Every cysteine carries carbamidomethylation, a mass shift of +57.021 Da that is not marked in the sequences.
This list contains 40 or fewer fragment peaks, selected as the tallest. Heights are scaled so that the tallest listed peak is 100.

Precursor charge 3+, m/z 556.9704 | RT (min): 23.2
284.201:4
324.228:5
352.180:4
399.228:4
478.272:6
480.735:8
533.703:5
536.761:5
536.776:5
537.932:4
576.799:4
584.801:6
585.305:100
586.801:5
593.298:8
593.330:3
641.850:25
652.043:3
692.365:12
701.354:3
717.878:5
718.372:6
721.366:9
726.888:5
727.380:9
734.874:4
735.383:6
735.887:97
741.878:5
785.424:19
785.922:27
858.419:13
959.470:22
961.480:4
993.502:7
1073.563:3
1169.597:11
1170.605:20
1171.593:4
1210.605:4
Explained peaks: y3 +W[+3.9949]LR 478.272, y4 +D 593.298, y5 +Q 721.366, y6 +H 858.419, y7 +T 959.470, y8 2+ +I 536.776, y9 +P 1169.597, y9 2+ 585.305, y10 2+ +L 641.850, y11 2+ +T 692.365, y12 2+ +S 735.887, y13 2+ +V 785.424, y5-H2O 2+ 352.180, y9-NH3 2+ 576.799, y12-H2O 2+ 726.888, y12-NH3 2+ 727.380, int(LPI) 324.228, y13 2+ isotope 785.922
Proposed peptide: VVSTLPITHQDW[+3.9949]LR
Certainty: fairly confident, 85%
Next best: none
Modified residues: oxidation to kynurenine on W12 | Formula: C75H121N21O22 | Explained intensity: 77% | Cleavages seen: 11 of 13

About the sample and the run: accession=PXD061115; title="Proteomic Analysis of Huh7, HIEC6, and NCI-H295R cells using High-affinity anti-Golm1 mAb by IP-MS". The sample under study is from Homo sapiens. Sample details: strain: NCI-H295R; treatment: anti-Golm1 (GP73) antibody pull-down; extract: immunoprecipitation. The protease here was trypsin. Source instrument: Bruker Daltonics timsTOF series.